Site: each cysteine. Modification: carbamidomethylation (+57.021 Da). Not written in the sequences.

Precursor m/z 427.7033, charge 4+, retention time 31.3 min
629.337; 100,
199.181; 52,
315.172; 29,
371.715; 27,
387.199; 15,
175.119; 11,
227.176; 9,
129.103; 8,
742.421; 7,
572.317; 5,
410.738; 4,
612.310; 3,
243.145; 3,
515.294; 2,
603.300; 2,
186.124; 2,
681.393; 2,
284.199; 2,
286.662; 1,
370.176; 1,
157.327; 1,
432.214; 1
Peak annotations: y(1) +R (175.119); y(4) +HYQ (603.300); y(6)^2 +PY (432.214)
Sequence: KDEVCVNPYHYQR - 0.90
Mods: only the fixed ones
Elemental formula: C74H110N22O23S
Calculated mass: 1706.7835 Da
Precursor mass error: +0.4 ppm
Bonds covered: 3 of 12

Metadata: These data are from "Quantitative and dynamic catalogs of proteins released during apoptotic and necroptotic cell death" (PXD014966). Sampled organism(s): Homo sapiens. Recorded for this sample: treatment: vehicle (DMSO); time: 7 h; method: label-free. Enzyme used for proteolysis: trypsin. Peptide fragmentation: HCD.